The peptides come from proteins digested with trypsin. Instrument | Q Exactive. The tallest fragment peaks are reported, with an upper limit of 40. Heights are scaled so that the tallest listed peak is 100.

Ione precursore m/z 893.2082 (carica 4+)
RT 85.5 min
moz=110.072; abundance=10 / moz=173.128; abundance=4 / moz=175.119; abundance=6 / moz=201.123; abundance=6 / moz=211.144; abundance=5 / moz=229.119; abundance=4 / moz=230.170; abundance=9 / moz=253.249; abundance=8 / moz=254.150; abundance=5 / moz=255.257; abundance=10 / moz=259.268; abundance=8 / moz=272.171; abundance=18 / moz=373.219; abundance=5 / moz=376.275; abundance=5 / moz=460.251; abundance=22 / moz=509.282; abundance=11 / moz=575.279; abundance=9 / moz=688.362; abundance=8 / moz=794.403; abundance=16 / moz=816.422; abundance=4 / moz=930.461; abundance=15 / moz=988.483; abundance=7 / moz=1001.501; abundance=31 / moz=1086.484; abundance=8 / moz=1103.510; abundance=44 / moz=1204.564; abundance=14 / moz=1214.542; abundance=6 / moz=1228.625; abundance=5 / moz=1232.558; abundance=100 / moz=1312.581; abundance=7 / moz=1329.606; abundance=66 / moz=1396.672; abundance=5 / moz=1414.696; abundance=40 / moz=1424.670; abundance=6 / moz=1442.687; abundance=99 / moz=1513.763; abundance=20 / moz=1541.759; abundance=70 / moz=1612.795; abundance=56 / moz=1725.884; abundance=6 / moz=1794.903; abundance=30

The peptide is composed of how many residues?
A total of 30 residues.

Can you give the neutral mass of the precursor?
Neutral mass: 3568.804 Da; formula: (m/z − 1.00728) × 4.

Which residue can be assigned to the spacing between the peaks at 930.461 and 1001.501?
The residue matching the gap of 71.040 is alanine (A), residue mass 71.037.

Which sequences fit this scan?
  [+229.1629]-WTYNHGDEPLVAISLLDTSNIANQLDSTPR, firm, 99%

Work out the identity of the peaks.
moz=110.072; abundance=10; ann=Imm-H / moz=173.128; abundance=4; ann=internal IS-28 / moz=175.119; abundance=6; ann=y1 / moz=201.123; abundance=6; ann=internal IS / moz=211.144; abundance=5; ann=internal PL / moz=229.119; abundance=4; ann=internal LD / moz=230.170; abundance=9; ann=cleaved tag / moz=253.249; abundance=8; ann=unassigned / moz=254.150; abundance=5; ann=unassigned / moz=255.257; abundance=10; ann=unassigned / moz=259.268; abundance=8; ann=unassigned / moz=272.171; abundance=18; ann=y2 / moz=373.219; abundance=5; ann=y3 / moz=376.275; abundance=5; ann=unassigned / moz=460.251; abundance=22; ann=y4 / moz=509.282; abundance=11; ann=unassigned / moz=575.279; abundance=9; ann=y5 / moz=688.362; abundance=8; ann=y6 / moz=794.403; abundance=16; ann=b4 / moz=816.422; abundance=4; ann=y7 / moz=930.461; abundance=15; ann=y8 / moz=988.483; abundance=7; ann=b6 / moz=1001.501; abundance=31; ann=y9 / moz=1086.484; abundance=8; ann=b7-17 / moz=1103.510; abundance=44; ann=b7 / moz=1204.564; abundance=14; ann=a8 / moz=1214.542; abundance=6; ann=b8-18 / moz=1228.625; abundance=5; ann=y11 / moz=1232.558; abundance=100; ann=b8 / moz=1312.581; abundance=7; ann=b9-17 / moz=1329.606; abundance=66; ann=b9 / moz=1396.672; abundance=5; ann=unassigned / moz=1414.696; abundance=40; ann=a10 / moz=1424.670; abundance=6; ann=b10-18 / moz=1442.687; abundance=99; ann=b10 / moz=1513.763; abundance=20; ann=a11 / moz=1541.759; abundance=70; ann=b11 / moz=1612.795; abundance=56; ann=b12 / moz=1725.884; abundance=6; ann=b13 / moz=1794.903; abundance=30; ann=b14-18